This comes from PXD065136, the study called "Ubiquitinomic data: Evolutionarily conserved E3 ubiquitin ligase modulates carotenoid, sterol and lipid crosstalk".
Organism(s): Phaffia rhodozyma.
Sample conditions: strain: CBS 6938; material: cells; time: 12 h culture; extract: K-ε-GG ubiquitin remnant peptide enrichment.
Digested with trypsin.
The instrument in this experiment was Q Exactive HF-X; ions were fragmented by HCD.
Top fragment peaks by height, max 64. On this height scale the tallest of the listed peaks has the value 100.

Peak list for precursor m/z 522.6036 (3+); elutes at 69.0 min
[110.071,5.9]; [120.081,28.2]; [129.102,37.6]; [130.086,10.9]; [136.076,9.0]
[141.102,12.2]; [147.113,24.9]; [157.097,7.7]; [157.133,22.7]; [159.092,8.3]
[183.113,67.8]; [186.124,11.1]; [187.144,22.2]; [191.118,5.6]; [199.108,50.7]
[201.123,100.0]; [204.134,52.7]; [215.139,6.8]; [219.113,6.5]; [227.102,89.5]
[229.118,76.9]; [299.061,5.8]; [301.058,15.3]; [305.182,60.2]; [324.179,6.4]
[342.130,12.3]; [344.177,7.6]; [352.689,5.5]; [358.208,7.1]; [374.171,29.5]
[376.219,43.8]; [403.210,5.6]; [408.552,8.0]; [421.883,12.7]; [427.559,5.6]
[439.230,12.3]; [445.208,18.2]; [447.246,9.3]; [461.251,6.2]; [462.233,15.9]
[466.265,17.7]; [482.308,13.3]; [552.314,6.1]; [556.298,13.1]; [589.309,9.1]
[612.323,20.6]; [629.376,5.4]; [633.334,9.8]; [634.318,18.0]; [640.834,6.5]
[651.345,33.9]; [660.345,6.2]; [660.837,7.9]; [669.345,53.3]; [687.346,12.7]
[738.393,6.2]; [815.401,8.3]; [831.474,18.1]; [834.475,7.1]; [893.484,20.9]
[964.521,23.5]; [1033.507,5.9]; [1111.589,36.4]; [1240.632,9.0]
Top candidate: LDPEFAK(+114.04)QFATGK
Confidence in the match: 99%
Precursor error: +0.3 ppm; Cleavages seen: 10 of 12; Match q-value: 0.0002; Protein: 40S ribosomal protein S8 (A0A0F7SIM7); Order taken from the database: L1-D2, Q8-F9
Peak annotations:
* 120.081 = Imm-F
* 129.102 = y1-18
* 130.086 = y1-17
* 147.113 = y1
* 186.124 = y2-18
* 191.118 = FA-28 internal
* 199.108 = PE-28 internal
* 201.123 = a2
* 204.134 = y2
* 219.113 = FA internal
* 227.102 = PE internal
* 229.118 = b2
* 305.182 = y3
* 342.130 = DPE internal
* 358.208 = y4-18
* 374.171 = PEF internal
* 376.219 = y4
* 445.208 = PEFA internal
* 447.246 = y7^2+
* 461.251 = FAK(+114.04) internal
* 556.298 = y9^2+
* 589.309 = FAK(+114.04)Q internal
* 633.334 = y6-18
* 634.318 = y6-17
* 651.345 = y6
* 660.345 = y11-18^2+
* 660.837 = y11-17^2+
* 669.345 = y11^2+
* 687.346 = PEFAK(+114.04) internal
* 815.401 = PEFAK(+114.04)Q internal
* 893.484 = y7
* 964.521 = y8
* 1111.589 = y9
* 1240.632 = y10